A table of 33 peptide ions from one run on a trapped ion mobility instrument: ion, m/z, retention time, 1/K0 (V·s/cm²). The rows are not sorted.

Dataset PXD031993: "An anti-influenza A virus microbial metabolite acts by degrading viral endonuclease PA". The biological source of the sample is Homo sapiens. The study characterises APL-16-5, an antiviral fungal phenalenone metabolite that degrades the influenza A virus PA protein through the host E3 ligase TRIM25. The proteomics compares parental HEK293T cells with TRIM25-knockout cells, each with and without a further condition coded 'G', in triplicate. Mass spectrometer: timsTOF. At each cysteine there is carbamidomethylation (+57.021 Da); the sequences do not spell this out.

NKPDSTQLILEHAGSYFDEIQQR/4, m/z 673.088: 64.8 min, 1/K0 0.942
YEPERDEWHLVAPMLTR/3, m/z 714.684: 60.2 min, 1/K0 0.942
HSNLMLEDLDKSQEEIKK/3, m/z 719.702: 34.6 min, 1/K0 0.957
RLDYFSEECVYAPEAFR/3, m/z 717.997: 61.7 min, 1/K0 0.905
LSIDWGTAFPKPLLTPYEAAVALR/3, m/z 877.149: 86.7 min, 1/K0 0.997
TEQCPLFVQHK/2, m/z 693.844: 24.0 min, 1/K0 0.981
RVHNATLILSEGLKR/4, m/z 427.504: 26.7 min, 1/K0 0.787
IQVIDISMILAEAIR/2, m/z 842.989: 89.8 min, 1/K0 1.180
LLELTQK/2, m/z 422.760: 29.2 min, 1/K0 0.778
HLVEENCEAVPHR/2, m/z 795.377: 12.3 min, 1/K0 1.047
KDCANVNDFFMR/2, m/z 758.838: 43.5 min, 1/K0 1.029
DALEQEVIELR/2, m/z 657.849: 59.3 min, 1/K0 0.957
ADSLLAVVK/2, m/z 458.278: 46.8 min, 1/K0 0.820
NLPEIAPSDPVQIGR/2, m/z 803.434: 56.7 min, 1/K0 1.035
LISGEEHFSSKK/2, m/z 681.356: 10.2 min, 1/K0 1.013
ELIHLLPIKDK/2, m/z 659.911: 47.0 min, 1/K0 1.014
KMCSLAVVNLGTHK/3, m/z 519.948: 31.9 min, 1/K0 0.828
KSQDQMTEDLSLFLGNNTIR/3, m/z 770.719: 74.4 min, 1/K0 0.926
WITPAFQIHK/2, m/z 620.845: 50.8 min, 1/K0 0.941
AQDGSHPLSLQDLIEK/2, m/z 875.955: 56.9 min, 1/K0 1.120
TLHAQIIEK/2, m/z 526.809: 16.9 min, 1/K0 0.924
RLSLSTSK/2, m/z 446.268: 10.2 min, 1/K0 0.820
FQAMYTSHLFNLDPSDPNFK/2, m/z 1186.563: 70.4 min, 1/K0 1.294
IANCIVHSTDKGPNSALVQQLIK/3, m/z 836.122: 50.7 min, 1/K0 1.013
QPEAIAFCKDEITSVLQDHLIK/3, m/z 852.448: 72.4 min, 1/K0 1.069
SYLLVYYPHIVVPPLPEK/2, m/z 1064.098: 80.4 min, 1/K0 1.292
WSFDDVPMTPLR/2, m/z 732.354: 75.2 min, 1/K0 0.994
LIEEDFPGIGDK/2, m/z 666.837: 46.7 min, 1/K0 0.963
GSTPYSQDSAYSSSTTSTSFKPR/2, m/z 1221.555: 27.6 min, 1/K0 1.251
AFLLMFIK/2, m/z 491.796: 83.3 min, 1/K0 0.850
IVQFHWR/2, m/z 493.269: 37.5 min, 1/K0 0.848
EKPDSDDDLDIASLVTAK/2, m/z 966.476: 59.2 min, 1/K0 1.152
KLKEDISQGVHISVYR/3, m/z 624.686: 30.9 min, 1/K0 0.905